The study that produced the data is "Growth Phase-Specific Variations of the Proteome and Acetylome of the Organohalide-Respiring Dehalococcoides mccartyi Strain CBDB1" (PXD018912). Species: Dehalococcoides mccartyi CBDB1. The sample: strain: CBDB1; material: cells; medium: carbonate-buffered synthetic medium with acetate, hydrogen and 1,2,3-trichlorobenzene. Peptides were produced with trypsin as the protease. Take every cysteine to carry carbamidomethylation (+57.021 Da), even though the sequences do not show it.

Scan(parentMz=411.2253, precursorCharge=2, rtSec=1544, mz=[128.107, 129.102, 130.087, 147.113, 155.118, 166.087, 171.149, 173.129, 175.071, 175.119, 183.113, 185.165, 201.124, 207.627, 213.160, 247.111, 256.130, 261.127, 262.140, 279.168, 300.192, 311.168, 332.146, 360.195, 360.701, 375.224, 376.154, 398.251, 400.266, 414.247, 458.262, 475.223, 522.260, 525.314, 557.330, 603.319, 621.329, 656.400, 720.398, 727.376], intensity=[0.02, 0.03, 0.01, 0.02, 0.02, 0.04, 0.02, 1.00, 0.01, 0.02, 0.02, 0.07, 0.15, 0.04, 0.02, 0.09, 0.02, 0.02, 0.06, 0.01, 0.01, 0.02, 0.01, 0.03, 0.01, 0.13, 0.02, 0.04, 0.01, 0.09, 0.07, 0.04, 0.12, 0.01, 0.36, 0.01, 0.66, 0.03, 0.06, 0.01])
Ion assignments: 173.129 is a2; 621.329 is y5; 557.330 is y5-64; 201.124 is b2; 375.224 is y3; 522.260 is y4; 247.111 is int VM[Oxidation]; 458.262 is y4-64; 262.140 is y2; 720.398 is y6; 475.223 is int VM[Oxidation]LD; 656.400 is y6-64; 360.195 is int VM[Oxidation]L; 129.102 is y1-18; 311.168 is y5^2; 183.113 is b2-18; 147.113 is y1; 376.154 is int M[Oxidation]LD; 261.127 is int M[Oxidation]L; 603.319 is y5-18; 130.087 is y1-17; 300.192 is b3; 360.701 is y6^2; 279.168 is y5-64^2
Leading candidate: TVVM[Oxidation]LDK
Assignment confidence: 99%
Also possible: none close
Modified residues: oxidation on M4
Formula: C35H64N8O12S
Theoretical neutral mass: 820.4364 Da
Mass error: -0.5 ppm
Source protein: Small ribosomal subunit protein uS2 (rpsB, Q3ZZC1)
Location: 46-52
Protein's organism: Dehalococcoides mccartyi
Neutral mass: 820.436 Da
Stretches of unproven order: none